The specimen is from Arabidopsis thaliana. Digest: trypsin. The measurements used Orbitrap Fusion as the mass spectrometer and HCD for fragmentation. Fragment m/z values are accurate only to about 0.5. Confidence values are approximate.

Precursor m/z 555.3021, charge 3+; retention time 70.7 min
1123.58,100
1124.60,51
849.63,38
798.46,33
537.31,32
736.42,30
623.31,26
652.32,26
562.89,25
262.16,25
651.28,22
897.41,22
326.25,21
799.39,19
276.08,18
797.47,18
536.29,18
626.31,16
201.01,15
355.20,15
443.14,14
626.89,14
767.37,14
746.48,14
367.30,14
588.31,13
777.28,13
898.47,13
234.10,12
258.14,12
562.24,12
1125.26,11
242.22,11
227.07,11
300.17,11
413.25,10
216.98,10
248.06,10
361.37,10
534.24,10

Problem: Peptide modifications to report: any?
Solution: None.

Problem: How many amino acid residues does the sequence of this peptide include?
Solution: A total of 14 residues.

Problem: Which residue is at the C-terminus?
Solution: K (lysine).

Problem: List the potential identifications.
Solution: ADLLKPEVFDFIEK (confidence 0.99)

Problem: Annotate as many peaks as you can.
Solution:
276.08	y2+
536.29	y4+
651.28	y5+
326.25	y5++
798.46	y6+
897.41	y7+
1123.58	y9+
562.24	y9++
626.31	y10++
300.17	b3+
413.25	b4+
767.37	b7+
258.14	y2-H2O+
799.39	y6+ iso1
898.47	y7+ iso1
1124.60	y9+ iso1

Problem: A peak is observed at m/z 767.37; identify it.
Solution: The peak at m/z 767.37 belongs to b7+, i.e. the first 7 residues (ADLLKPE), charge 1+.

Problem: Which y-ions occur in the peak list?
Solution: y2, y4, y5, y6, y7, y9 and y10.

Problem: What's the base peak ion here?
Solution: m/z 1123.58 is y9+: the last 9 residues (PEVFDFIEK), charge 1+.